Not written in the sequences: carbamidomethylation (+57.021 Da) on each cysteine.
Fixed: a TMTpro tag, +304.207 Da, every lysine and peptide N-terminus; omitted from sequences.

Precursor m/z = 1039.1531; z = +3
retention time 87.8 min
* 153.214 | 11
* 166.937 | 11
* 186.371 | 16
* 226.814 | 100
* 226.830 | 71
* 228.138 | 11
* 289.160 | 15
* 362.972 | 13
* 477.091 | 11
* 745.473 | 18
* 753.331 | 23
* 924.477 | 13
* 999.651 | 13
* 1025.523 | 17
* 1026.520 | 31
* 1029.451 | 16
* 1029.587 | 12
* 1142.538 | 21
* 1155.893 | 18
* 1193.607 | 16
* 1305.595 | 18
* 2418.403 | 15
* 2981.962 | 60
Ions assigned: y6 753.331, y9 1142.538, y10 1305.595, b7 1025.523, y8 1029.451, b9 1193.607, y2 289.160, b6 924.477
Possible identities:
  TGWTSSTPALENM(ox)NYLFEGMFENR: 0.90
Modifications: oxidation on M13
Molecular formula: C131[13C]7H204N32[15N]2O44S2
Calculated monoisotopic mass: 3114.4388 Da
Bonds covered: 8 of 23
Source protein: Putative hydrolase (Bd0978, Q6MP85)
Location: 158-181
Observed mass: 3114.437 Da
Order not shown by the fragments: T1-S6, P8-A9, L10-N14, F17-E18, G19-E22, N23-R24

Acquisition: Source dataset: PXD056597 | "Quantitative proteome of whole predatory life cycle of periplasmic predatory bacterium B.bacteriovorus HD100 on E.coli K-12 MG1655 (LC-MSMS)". Origin (species): Bdellovibrio bacteriovorus HD100. Experimental condition: strain: HD100 and K-12 MG1655; material: cell pellet; genotype: wild type; medium: Ca/HEPES buffer. Protease used: trypsin. These spectra were measured on Orbitrap Fusion Lumos.